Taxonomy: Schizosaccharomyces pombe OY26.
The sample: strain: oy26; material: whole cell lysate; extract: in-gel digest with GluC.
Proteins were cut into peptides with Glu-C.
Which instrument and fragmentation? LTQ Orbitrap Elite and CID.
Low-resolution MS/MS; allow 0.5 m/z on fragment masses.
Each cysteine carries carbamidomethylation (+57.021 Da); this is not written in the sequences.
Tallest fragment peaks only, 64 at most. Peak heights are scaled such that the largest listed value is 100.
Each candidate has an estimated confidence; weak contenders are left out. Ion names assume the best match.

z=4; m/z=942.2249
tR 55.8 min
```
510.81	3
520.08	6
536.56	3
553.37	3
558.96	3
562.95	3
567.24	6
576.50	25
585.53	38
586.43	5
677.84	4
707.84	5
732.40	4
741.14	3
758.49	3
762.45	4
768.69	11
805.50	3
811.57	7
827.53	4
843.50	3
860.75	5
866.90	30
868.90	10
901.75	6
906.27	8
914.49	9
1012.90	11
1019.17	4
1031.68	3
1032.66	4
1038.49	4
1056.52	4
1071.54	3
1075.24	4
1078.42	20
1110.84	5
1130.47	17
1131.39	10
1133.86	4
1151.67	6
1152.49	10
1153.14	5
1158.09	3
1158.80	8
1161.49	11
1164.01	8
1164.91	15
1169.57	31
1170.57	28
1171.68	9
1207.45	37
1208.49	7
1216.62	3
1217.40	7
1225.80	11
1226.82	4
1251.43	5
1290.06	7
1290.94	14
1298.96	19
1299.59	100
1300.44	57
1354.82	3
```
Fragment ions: 732.40 (y7); 1158.80 (y24++); 1207.45 (y25++ +P); 1299.59 (y27++ +PS); 866.90 (y27+++); 1056.52 (b12); 1169.57 (b13 +I); 585.53 (b13++); 1354.82 (b30++); 1164.01 (b38+++); 1151.67 (b13-H2O); 1152.49 (b13-NH3); 1130.47 (y23++ or b37+++); 1170.57 (b13 isotope)
Interpretation: SKHAAGSGSATTIPSPGSATTKPTPGSATTKPTPVSATEE
Est. probability: 90%
Competing matches: none close
PTMs: none
Elemental formula: C158H261N45O61
Calculated mass: 3764.8705 Da
Precursor mass error: +0.0 ppm
Intensity explained: 45%
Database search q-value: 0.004
Protein's organism: Schizosaccharomyces pombe